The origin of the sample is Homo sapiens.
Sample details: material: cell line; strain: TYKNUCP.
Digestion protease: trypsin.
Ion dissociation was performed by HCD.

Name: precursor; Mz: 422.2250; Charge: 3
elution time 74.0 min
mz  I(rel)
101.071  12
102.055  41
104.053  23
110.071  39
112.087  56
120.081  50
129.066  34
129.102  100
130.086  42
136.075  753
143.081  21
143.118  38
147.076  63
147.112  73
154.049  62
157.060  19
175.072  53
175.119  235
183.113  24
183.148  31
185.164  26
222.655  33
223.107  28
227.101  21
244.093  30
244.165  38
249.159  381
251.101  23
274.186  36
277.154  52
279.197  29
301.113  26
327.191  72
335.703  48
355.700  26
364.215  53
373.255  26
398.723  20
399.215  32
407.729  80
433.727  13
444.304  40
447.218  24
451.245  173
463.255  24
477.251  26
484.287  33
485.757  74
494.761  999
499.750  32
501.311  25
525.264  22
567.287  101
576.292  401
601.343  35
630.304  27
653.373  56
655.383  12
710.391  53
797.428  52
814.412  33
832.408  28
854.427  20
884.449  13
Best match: LYSSSGPELRR
Est. probability: 99%
Mods: none | Calculated monoisotopic mass: 1263.6571 Da | Precursor error: -3.1 ppm | Cleavages seen: 8 of 10 | Order not fixed by the main ion series: P7-E8, L9-R10
Annotation: 175.119 [y1] | 444.304 [y3] | 222.655 [y3++] | 335.703 [y5++] | 364.215 [y6++] | 407.729 [y7++] | 451.245 [y8++] | 494.761 [y9++] | 576.292 [y10++] | 277.154 [b2] | 653.373 [y5-NH3] | 327.191 [y5-NH3++] | 710.391 [y6-NH3] | 355.700 [y6-NH3++] | 797.428 [y7-NH3] | 398.723 [y7-H2O++] | 399.215 [y7-NH3++] | 884.449 [y8-NH3] | 485.757 [y9-H2O++] | 567.287 [y10-H2O++] | 249.159 [a2] | 147.076 [internal SS-CO] | 157.060 [internal SS-H2O] | 175.072 [internal SS] | 223.107 [internal YS-CO] | 227.101 [internal PE] | 251.101 [internal YS] | 102.055 [immonium E] | 112.087 [immonium R-NH3] | 136.075 [immonium Y]